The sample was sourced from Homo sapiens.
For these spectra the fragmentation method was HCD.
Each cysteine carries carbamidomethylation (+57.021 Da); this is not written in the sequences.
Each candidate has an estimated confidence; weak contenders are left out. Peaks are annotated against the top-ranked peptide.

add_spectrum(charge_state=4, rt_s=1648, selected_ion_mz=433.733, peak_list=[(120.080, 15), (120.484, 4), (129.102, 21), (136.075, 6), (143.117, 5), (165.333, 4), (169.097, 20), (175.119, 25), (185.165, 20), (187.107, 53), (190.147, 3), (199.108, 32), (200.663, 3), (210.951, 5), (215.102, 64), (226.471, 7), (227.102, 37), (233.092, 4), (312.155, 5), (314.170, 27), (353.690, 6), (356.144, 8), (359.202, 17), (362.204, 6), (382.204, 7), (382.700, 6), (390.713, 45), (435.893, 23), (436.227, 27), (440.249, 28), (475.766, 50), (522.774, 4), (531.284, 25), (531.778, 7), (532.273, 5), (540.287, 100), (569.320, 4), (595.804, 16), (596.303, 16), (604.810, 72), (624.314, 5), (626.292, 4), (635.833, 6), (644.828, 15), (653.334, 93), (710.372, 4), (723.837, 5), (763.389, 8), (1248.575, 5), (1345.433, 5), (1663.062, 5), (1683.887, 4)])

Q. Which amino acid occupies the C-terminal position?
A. Residue: arginine (R).

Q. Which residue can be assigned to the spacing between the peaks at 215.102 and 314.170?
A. Gap 99.068: valine (V), residue mass 99.068.

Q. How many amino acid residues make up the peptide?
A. It contains 16 residues.

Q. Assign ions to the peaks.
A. 175.119 y1 | 187.107 a2 | 199.108 int PE-CO | 215.102 b2 | 227.102 int PE | 314.170 b3 | 353.690 y6-NH3++ | 356.144 int PEE | 359.202 y3 | 362.204 y6++ | 382.204 y7-NH3++ | 390.713 y7++ | 435.893 y12+++ | 436.227 y12+++ isotope | 440.249 y8++ | 475.766 y9++ | 531.284 y10-H2O++ | 531.778 y10-NH3++ | 540.287 y10++ | 569.320 y5-NH3 | 595.804 y11-H2O++ | 596.303 y11-H2O++ isotope | 604.810 y11++ | 644.828 y12-NH3++ | 653.334 y12++ | 763.389 y7-NH3

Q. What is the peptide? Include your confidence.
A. VDVLPEEAVGHARPSR [99%]